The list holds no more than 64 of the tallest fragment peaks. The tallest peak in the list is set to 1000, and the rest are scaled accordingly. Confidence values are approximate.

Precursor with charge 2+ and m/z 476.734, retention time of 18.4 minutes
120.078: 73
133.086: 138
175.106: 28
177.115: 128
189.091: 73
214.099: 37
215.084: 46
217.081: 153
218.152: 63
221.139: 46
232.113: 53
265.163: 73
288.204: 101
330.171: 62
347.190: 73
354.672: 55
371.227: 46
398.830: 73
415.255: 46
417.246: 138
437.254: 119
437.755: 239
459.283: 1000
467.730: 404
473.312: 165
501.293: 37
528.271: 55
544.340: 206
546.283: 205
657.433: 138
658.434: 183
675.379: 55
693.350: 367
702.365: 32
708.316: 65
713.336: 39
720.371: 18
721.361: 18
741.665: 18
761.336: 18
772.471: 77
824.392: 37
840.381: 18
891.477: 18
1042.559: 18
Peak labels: y2 (288.20) | y3 (417.25) | y4 (546.28) | y5 (693.35) | y6 (824.39) | y4-H2O (528.27) | a2 (232.11) | p-H2O++ (467.73) | imm(F) (120.08)
Candidate sequences: {"QMFEELR": "90%"}
Chemical formula: C41H65N11O13S | Calculated mass: 951.4484 Da | Cleavages seen: 5 of 6 | Observed mass: 951.453 Da

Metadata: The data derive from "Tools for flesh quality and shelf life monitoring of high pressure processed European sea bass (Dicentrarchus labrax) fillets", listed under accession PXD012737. This one is from Dicentrarchus labrax. Recorded for this sample: run type: pooled QC. Protease used: trypsin. Note that the instrument was TripleTOF 5600.